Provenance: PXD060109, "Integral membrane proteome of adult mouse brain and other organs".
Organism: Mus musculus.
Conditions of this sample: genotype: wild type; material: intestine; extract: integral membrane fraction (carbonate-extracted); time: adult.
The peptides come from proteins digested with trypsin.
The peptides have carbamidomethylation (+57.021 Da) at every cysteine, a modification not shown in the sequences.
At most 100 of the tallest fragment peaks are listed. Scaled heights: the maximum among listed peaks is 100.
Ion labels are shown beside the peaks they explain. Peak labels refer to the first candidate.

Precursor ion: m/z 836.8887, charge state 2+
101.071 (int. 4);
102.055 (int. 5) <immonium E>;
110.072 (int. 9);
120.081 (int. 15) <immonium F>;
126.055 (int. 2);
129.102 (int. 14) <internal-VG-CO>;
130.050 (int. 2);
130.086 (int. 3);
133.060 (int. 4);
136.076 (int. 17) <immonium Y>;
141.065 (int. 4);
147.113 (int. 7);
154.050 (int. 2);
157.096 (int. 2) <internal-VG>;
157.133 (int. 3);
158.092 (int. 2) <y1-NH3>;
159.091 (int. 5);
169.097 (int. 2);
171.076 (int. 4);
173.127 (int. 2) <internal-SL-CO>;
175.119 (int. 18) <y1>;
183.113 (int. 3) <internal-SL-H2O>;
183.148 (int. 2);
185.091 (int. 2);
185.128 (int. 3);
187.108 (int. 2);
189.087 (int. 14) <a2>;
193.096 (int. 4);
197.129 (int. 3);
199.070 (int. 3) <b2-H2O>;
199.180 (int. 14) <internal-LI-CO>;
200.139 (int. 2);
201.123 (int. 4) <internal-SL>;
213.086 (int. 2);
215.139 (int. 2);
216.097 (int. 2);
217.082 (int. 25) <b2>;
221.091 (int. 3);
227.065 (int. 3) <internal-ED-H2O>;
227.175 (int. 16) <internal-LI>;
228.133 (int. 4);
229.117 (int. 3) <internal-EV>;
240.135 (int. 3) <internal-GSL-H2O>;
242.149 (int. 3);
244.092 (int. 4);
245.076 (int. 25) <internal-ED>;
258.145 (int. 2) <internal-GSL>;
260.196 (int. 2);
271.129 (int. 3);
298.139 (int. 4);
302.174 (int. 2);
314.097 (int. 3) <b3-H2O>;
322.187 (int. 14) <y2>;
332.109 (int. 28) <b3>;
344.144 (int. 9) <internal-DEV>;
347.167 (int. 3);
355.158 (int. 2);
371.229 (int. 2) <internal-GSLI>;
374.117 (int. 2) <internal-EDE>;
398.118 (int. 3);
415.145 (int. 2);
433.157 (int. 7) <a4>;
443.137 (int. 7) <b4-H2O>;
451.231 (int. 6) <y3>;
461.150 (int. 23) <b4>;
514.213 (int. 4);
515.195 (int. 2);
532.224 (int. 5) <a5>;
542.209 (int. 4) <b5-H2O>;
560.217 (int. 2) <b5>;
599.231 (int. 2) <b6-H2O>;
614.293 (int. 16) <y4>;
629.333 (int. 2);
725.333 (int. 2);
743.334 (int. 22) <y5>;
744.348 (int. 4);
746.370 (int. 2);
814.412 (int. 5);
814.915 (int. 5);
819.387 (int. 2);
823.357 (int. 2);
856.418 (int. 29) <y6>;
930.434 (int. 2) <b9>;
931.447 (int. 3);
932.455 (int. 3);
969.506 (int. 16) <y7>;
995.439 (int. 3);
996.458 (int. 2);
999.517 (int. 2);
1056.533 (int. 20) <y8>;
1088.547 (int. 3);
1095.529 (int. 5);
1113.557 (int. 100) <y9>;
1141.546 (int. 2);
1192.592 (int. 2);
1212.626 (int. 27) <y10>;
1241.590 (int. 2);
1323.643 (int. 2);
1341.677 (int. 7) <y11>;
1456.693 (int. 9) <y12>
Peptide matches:
  SEDEVGSLIEYEFR - almost certain
Chemical formula: C73H109N17O28
Theoretical neutral mass: 1671.7628 Da
Precursor mass error: +0.0 ppm
Bonds covered: 12 of 13
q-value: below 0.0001
Measured neutral mass: 1671.763 Da
Order not shown by the fragments: S1-E2